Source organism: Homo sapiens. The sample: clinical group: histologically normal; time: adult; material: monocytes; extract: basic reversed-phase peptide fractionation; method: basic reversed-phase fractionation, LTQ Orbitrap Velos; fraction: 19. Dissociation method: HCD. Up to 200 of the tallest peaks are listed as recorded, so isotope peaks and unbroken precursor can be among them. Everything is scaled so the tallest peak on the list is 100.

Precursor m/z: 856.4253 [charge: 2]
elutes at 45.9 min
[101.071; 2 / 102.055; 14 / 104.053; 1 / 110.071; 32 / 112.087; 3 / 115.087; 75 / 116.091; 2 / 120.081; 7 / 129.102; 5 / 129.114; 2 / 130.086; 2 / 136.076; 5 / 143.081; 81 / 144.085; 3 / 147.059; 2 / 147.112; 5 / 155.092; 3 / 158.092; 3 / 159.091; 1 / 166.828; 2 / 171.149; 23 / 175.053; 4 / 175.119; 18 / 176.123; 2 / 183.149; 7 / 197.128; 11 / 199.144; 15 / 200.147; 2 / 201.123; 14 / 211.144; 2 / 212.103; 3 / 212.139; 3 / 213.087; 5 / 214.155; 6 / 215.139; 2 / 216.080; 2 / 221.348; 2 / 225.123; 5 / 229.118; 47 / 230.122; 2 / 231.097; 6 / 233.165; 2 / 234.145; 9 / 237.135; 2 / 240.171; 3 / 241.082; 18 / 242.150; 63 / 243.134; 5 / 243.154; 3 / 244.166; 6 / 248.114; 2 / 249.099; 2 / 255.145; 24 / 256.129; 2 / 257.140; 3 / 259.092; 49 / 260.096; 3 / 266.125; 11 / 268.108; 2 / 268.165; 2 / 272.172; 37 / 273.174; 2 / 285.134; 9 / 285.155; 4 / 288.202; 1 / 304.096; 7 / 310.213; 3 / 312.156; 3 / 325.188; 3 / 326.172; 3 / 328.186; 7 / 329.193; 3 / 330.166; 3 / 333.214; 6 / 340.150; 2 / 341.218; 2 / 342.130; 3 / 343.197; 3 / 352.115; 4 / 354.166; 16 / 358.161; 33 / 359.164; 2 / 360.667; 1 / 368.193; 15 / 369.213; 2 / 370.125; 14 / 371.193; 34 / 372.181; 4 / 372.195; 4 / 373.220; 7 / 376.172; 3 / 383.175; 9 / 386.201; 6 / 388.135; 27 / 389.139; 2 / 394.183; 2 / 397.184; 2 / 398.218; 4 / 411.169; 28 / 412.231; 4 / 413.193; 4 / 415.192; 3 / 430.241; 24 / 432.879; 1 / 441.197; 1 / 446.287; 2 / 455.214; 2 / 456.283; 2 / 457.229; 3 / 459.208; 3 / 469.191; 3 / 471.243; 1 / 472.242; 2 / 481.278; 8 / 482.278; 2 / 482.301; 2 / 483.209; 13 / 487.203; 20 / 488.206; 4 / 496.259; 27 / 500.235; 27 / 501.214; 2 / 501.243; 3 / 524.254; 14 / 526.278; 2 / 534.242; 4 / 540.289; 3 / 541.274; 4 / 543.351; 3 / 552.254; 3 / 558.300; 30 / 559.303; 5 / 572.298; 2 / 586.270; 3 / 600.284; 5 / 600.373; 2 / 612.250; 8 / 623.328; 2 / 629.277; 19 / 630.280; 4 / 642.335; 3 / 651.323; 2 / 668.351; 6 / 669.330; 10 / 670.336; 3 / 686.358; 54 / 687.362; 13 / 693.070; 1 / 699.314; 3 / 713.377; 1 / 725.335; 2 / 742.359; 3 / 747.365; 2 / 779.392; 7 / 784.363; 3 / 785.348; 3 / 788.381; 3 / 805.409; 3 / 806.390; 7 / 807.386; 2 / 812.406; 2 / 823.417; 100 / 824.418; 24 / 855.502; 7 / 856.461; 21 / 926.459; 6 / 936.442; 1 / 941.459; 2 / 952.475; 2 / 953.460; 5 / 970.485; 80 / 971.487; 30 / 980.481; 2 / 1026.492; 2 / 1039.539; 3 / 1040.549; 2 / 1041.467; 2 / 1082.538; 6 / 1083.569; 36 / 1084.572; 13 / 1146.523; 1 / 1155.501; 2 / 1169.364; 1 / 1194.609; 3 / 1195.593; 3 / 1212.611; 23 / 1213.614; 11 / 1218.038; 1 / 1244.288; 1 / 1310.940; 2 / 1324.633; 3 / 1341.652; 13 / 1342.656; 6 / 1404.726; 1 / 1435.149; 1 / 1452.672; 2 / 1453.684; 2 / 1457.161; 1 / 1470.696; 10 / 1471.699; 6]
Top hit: (+43.01)-VVEEELFHQQGTPR
Confidence: 0.99
Other contenders: nothing close
Modifications: carbamylation on the N-terminus | Chemical formula: C74H114N22O25 | Mass error: +2.0 ppm | Bond coverage: 13 of 13 | Protein match: Lamin-B1 (LMNB1, P20700) | Protein positions: 564-577 | Organism: Homo sapiens | Measured neutral mass: 1710.836 Da | Order not fixed by the main ion series: none
Ion assignments:
101.07: immonium Q
102.06: immonium E
110.07: immonium H
112.09: immonium R-NH3
115.09: a1
116.09: a1 M+1
120.08: immonium F
129.11: immonium R
143.08: b1
144.09: b1 M+1
158.09: y1-NH3
175.12: y1
176.12: y1 M+1
201.12: int(VE-CO)
214.16: a2
215.14: int(EL-CO)
225.12: int(EL-H2O)
229.12: int(VE)
230.12: int(VE) M+1
231.10: int(EE-CO)
241.08: int(EE-H2O)
242.15: b2
243.13: int(EL)
243.15: b2 M+1
255.15: y2-NH3
256.13: int(GTP)
257.14: int(FH-CO)
259.09: int(EE)
260.10: int(EE) M+1
266.13: int(HQ)
272.17: y2
273.17: y2 M+1
285.13: int(FH)
340.15: int(VEE-H2O)
343.20: a3
358.16: int(VEE)
359.16: int(VEE) M+1
370.13: int(EEE-H2O)
371.19: b3
372.20: b3 M+1
373.22: y3
388.14: int(EEE)
389.14: int(EEE) M+1
394.18: int(HQQ)
398.22: int(LFH)
412.23: y4-H2O
413.19: int(FHQ)
415.19: int(QQGT)
430.24: y4
472.24: a4
487.20: int(VEEE)
488.21: int(VEEE) M+1
500.24: b4
501.24: b4 M+1
526.28: int(LFHQ)
540.29: y5-H2O
541.27: y5-NH3
558.30: y5
559.30: y5 M+1
629.28: b5
630.28: b5 M+1
668.35: y6-H2O
669.33: y6-NH3
670.34: y6-NH3 M+1
686.36: y6
687.36: y6 M+1
742.36: b6
805.41: y7-H2O
806.39: y7-NH3
807.39: y7-NH3 M+1
823.42: y7
824.42: y7 M+1
952.48: y8-H2O
953.46: y8-NH3
970.49: y8
971.49: y8 M+1
1026.49: b8
1083.57: y9
1084.57: y9 M+1
1194.61: y10-H2O
1195.59: y10-NH3
1212.61: y10
1213.61: y10 M+1
1324.63: y11-NH3
1341.65: y11
1342.66: y11 M+1
1470.70: y12
1471.70: y12 M+1